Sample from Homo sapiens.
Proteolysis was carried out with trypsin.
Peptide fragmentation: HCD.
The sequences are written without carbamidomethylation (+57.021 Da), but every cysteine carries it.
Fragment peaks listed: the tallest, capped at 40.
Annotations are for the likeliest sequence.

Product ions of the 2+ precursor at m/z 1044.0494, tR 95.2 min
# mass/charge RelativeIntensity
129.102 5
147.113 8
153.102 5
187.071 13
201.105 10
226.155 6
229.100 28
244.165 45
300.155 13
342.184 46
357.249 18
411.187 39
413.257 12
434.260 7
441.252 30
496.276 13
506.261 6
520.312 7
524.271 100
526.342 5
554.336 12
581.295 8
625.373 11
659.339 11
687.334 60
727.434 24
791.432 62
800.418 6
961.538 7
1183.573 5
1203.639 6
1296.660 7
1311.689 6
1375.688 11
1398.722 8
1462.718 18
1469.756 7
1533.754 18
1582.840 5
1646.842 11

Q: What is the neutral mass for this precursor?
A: Taking the proton mass 1.00728 off the m/z and then multiplying by 2 gives 2086.084 Da.

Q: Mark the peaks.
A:
  129.102 y1-H2O
  147.113 y1
  201.105 a2
  229.100 b2
  342.184 b3
  413.257 a4
  434.260 y4
  441.252 b4
  526.342 a5
  554.336 b5
  581.295 y5
  625.373 b6
  727.434 y7-CH4SO
  791.432 y7
  961.538 y9
  1183.573 b12
  1203.639 y11
  1296.660 b13
  1311.689 y13-CH4SO
  1375.688 y13
  1398.722 y14-CH4SO
  1462.718 y14
  1469.756 y15-CH4SO
  1533.754 y15
  1582.840 y16-CH4SO
  1646.842 y16

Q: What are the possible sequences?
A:
1. PMLVLASGDNQGIPIM[+15.9949]SSIK: very high